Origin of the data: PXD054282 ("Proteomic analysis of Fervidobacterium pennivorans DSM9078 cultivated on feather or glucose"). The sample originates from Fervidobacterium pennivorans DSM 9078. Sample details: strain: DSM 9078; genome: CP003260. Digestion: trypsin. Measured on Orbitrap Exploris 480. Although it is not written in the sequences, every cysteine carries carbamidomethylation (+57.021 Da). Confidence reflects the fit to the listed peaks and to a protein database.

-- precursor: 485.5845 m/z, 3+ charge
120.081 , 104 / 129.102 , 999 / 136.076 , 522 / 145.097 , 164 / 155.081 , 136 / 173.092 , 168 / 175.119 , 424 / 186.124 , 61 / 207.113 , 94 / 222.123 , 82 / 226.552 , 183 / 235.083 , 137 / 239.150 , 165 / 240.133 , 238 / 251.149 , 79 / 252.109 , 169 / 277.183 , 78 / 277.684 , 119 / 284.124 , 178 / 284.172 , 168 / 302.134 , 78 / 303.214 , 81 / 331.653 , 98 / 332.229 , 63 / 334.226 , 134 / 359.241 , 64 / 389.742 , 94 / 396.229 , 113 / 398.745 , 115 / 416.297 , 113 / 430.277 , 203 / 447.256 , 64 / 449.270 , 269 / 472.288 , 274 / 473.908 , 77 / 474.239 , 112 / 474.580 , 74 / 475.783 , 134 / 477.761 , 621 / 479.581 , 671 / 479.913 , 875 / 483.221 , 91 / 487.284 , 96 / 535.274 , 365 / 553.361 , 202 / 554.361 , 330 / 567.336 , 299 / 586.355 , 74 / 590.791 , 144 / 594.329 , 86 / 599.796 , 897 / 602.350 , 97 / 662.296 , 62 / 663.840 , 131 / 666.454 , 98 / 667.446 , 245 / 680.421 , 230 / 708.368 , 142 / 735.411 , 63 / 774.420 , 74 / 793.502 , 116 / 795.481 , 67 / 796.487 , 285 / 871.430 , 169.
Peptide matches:
1. QKEDYYRPLSR, 99%
Molecular formula: C64H99N19O20
Matched intensity: 44%
Bonds covered: 7 of 10
Protein's organism: Fervidobacterium pennivorans
Observed mass: 1453.732 Da
Order not fixed by the main ion series: Y6-R7, P8-S10
Explained peaks:
120.081 , 104 = b2-H2O(2+) / 129.102 , 999 = none / 136.076 , 522 = imm(Y) / 145.097 , 164 = none / 155.081 , 136 = none / 173.092 , 168 = none / 175.119 , 424 = y1 / 186.124 , 61 = none / 207.113 , 94 = none / 222.123 , 82 = none / 226.552 , 183 = none / 235.083 , 137 = none / 239.150 , 165 = b2-H2O / 240.133 , 238 = b2-NH3 / 251.149 , 79 = none / 252.109 , 169 = none / 277.183 , 78 = none / 277.684 , 119 = none / 284.124 , 178 = none / 284.172 , 168 = none / 302.134 , 78 = none / 303.214 , 81 = none / 331.653 , 98 = none / 332.229 , 63 = none / 334.226 , 134 = none / 359.241 , 64 = none / 389.742 , 94 = none / 396.229 , 113 = y6(2+) / 398.745 , 115 = none / 416.297 , 113 = none / 430.277 , 203 = none / 447.256 , 64 = none / 449.270 , 269 = none / 472.288 , 274 = y4 / 473.908 , 77 = none / 474.239 , 112 = none / 474.580 , 74 = none / 475.783 , 134 = none / 477.761 , 621 = y7(2+) / 479.581 , 671 = p-H2O(3+) / 479.913 , 875 = p-NH3(3+) / 483.221 , 91 = b4-H2O / 487.284 , 96 = none / 535.274 , 365 = y8(2+) / 553.361 , 202 = none / 554.361 , 330 = none / 567.336 , 299 = none / 586.355 , 74 = none / 590.791 , 144 = y9-H2O(2+) / 594.329 , 86 = none / 599.796 , 897 = y9(2+) / 602.350 , 97 = none / 662.296 , 62 = none / 663.840 , 131 = y10(2+) / 666.454 , 98 = none / 667.446 , 245 = none / 680.421 , 230 = none / 708.368 , 142 = none / 735.411 , 63 = none / 774.420 , 74 = y6-NH3 / 793.502 , 116 = none / 795.481 , 67 = none / 796.487 , 285 = none / 871.430 , 169 = none.
Probable second peptide in the scan: NHTATHLLHAALR (3+), giving 252.109 -> b2, 359.241 -> y3, 430.277 -> y4, 567.336 -> y5, 662.296 -> b6, 680.421 -> y6, 793.502 -> y7